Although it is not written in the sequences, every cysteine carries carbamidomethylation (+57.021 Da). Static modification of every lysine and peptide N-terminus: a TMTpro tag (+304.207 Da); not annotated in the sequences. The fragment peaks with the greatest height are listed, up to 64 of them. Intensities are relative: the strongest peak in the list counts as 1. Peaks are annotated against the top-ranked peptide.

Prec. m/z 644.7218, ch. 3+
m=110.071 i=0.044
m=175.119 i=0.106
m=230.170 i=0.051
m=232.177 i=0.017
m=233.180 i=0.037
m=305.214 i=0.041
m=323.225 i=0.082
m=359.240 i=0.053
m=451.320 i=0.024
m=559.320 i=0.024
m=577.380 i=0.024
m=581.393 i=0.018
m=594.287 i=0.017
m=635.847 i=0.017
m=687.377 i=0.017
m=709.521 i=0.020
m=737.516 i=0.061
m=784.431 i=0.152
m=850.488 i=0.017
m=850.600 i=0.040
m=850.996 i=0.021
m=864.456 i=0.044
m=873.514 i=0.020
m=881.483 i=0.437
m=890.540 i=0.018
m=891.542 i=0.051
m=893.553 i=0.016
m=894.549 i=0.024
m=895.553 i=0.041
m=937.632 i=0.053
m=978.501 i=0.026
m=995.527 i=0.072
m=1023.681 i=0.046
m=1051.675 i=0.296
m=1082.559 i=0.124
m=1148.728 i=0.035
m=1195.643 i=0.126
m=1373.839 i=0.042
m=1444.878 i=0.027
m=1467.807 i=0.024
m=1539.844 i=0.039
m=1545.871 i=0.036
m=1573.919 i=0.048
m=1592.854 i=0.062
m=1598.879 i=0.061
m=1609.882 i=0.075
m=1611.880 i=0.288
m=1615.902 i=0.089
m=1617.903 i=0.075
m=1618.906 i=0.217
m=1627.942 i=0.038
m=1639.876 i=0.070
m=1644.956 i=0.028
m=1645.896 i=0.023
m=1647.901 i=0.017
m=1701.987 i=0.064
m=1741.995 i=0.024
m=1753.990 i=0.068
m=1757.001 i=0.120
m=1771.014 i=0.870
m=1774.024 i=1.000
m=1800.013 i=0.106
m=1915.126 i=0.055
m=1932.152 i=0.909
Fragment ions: 175.12 y1, 305.21 cleaved tag, 359.24 y3, 559.32 y5, 594.29 int. PPQAEA, 687.38 y6, 709.52 a1, 737.52 b1, 784.43 y7, 850.60 b2, 864.46 y8-17, 881.48 y8, 937.63 b3, 978.50 y9-17, 995.53 y9, 1023.68 a4, 1051.68 b4, 1082.56 y10, 1148.73 b5, 1195.64 y11, 1373.84 b7, 1444.88 b8, 1573.92 b9, 1627.94 b10-17, 1644.96 b10, 1932.15 parent
Candidate: KLSNPPQAEAIR
Posterior probability: 99%
Also possible: none found
Modifications: only the fixed ones
Theoretical neutral mass: 1931.1449 Da
Error: -0.7 ppm
Intensity explained: 43%
Cleavages seen: 11 of 11
Organism: Rattus norvegicus
Order taken from the database: none

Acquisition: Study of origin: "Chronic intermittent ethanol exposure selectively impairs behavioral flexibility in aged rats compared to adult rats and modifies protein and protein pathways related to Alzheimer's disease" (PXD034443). organism=Rattus norvegicus. The sample: material: hippocampus; time: aged (70 weeks old at start); tmt mix: ethanol gavage and water gavage rats; fraction: 11. Enzyme used for proteolysis: trypsin. These spectra were measured on Q Exactive HF.